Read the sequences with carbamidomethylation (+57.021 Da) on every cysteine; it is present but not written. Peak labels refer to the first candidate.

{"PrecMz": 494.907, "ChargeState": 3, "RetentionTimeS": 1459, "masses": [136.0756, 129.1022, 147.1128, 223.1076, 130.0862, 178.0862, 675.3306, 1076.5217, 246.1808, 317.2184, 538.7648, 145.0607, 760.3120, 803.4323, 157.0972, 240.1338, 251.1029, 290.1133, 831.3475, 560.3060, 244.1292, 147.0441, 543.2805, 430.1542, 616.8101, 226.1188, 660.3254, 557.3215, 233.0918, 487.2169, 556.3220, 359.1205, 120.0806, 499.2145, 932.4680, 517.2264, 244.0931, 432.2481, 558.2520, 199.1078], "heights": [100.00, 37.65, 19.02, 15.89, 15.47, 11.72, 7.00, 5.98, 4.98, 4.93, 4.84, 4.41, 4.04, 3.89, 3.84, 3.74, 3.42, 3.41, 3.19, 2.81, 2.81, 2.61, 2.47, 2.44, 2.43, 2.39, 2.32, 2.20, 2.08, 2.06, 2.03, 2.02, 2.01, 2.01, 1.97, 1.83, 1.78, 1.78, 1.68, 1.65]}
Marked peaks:
147.1128  y1
246.1808  y2
317.2184  y3
432.2481  y4
560.3060  y5
675.3306  y6
803.4323  y7
932.4680  y8
1076.5217  y10
538.7648  y10^2
616.8101  y12^2
660.3254  y13^2
251.1029  b2
129.1022  y1-H2O
130.0862  y1-NH3
543.2805  y5-NH3
233.0918  b2-H2O
290.1133  b3-H2O
223.1076  a2
145.0607  int(SG)
157.0972  int(GV)
244.0931  int(DQ)
244.1292  int(KD)
359.1205  int(DQD)
430.1542  int(DQDA)
487.2169  int(KDQD)
136.0756  Y immonium
Peptide call: YSGVGSEKDQDAVK
Certainty: 99%
Close rivals: none
Intensity explained: 86%; Bonds covered: 11 of 13; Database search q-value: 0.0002; Source protein: Integral membrane protein, YeeE/YedE family (TDE_0151, Q73RD8); Location: 217-230; Neutral mass: 1481.699 Da; Order taken from the database: G3-V4, G5-S6

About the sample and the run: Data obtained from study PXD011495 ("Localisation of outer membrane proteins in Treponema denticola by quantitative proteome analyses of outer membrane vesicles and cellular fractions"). The sample was obtained from Treponema denticola ATCC 35405. Sample details: strain: ATCC 35405. Protease used: trypsin. Recorded on Q Exactive.